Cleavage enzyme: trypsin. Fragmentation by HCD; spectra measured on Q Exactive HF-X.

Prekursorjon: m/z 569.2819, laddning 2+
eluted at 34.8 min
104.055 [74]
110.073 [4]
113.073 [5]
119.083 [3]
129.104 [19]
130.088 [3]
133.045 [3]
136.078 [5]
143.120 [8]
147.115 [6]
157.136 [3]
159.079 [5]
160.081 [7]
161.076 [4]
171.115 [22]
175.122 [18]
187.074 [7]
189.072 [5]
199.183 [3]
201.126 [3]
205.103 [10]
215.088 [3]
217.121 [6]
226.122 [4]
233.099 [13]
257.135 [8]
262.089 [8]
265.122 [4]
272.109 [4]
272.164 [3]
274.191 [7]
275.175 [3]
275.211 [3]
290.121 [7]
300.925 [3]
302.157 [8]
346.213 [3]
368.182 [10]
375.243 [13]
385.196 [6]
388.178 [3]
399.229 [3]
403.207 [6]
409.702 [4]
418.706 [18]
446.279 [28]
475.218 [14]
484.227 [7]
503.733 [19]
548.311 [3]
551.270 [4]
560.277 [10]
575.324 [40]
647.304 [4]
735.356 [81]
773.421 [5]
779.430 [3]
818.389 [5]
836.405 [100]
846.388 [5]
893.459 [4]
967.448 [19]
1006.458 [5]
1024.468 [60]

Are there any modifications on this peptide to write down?
Yes, it has carbamidomethylation on C5.

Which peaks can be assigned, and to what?
- imm. M, 104.055
- imm. C(cam), 133.045
- a2, 143.120
- int(GM-CO), 161.076
- b2, 171.115
- y1, 175.122
- int(GM), 189.072
- int(TV), 201.126
- int(MT-CO), 205.103
- int(MT-H2O), 215.088
- int(MT), 233.099
- int(TC(cam)), 262.089
- int(GMT-H2O), 272.109
- int(ATV), 272.164
- y2, 274.191
- int(GMT), 290.121
- b3, 302.157
- y6++, 368.182
- y3, 375.243
- b4-H2O, 385.196
- b4, 403.207
- y7-H2O++, 409.702
- y7++, 418.706
- y4, 446.279
- y8-H2O++, 475.218
- y8++, 484.227
- y9-H2O++, 503.733
- p-H2O++, 560.277
- y5, 575.324
- y6, 735.356
- y7-H2O, 818.389
- y7, 836.405
- y8, 967.448
- y9-H2O, 1006.458
- y9, 1024.468

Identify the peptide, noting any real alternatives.
LGMTC(cam)EATVR
Est. probability: 0.99

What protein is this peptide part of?
N-acetyltransferase (CNY62_11580, A0A1D2KW54, Brochothrix thermosphacta), residues 145 to 154 (not unique: other genes encoding it, 1).